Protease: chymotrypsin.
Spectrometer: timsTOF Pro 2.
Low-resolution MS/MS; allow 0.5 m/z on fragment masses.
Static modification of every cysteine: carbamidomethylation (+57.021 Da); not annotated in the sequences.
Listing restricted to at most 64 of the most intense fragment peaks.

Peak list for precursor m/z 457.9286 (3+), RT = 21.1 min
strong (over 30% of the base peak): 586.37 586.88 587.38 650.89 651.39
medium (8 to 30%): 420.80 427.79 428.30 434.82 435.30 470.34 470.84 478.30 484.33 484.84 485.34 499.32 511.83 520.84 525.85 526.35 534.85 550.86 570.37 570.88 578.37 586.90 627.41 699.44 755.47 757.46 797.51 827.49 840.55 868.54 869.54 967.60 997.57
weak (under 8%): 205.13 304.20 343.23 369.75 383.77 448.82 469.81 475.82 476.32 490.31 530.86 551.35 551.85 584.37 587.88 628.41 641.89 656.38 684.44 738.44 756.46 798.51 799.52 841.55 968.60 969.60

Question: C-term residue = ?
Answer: The residue is tryptophan (W).

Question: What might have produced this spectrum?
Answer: AEAVTRAKQIVW
Probability: 99%

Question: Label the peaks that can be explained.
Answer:
586.37  y10++
650.89  y11++
534.85  b10++
550.86  y9++
525.85  b10-H2O++
827.49  b8+
699.44  b7+
478.30  b9++
304.20  y2+
641.89  y11-H2O++
343.23  a4+
584.37  b11++
656.38  y5-NH3+
205.13  y1+

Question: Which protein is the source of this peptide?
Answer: Phosphoglycerate kinase 1 (PGK1, P00558), residues 325 to 336.

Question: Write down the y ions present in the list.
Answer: y1, y2, y9, y10 and y11.